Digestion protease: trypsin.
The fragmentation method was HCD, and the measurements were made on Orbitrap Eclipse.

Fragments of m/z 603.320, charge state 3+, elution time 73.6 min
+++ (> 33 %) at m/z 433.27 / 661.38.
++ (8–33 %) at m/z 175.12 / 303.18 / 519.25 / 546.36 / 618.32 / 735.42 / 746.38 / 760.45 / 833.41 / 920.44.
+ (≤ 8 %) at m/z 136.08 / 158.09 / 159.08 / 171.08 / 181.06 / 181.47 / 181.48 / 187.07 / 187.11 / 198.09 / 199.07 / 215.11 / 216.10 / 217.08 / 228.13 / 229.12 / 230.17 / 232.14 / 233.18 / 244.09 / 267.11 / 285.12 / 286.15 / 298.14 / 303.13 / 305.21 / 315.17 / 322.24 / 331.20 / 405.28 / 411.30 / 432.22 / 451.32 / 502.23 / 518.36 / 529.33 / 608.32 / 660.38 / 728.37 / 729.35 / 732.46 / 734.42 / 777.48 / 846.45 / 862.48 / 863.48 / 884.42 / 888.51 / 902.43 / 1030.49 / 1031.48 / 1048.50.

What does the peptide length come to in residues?
It contains 14 residues.

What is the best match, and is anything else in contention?
[+304.2071]-QLDVQSSQVSEAGR
Match confidence: near certain, 99%

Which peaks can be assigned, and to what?
y_1 +R = 175.12, y_2 +G = 232.14, y_3 +A = 303.18, y_4 +E = 432.22, y_5 +S = 519.25, y_6 +V = 618.32, y_7 +Q = 746.38, y_8 +S = 833.41, y_9 +S = 920.44, y_10 +Q = 1048.50, b_1 +[+304.2071]-Q = 433.27, b_2 +L = 546.36, b_3 +D = 661.38, b_4 +V = 760.45, b_5 +Q = 888.51, y_1-NH3 = 158.09, y_2-NH3 = 215.11, y_3-NH3 = 286.15, y_5-NH3 = 502.23, y_7-H2O = 728.37, y_7-NH3 = 729.35, y_9-H2O = 902.43, y_10-H2O = 1030.49, y_10-NH3 = 1031.48, b_2-NH3 = 529.33, a_1 = 405.28, a_2 = 518.36, a_4 = 732.46, internal VS = 187.11, internal QS-H2O = 198.09, internal SE-H2O = 199.07, internal QS = 216.10, internal SE = 217.08, internal VQ = 228.13, internal LD = 229.12, internal QSS-H2O = 285.12, internal QSS = 303.13, internal VQS = 315.17, intact tag = 305.21

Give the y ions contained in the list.
y1, y2, y3, y4, y5, y6, y7, y8, y9 and y10.

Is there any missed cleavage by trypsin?
Zero missed sites.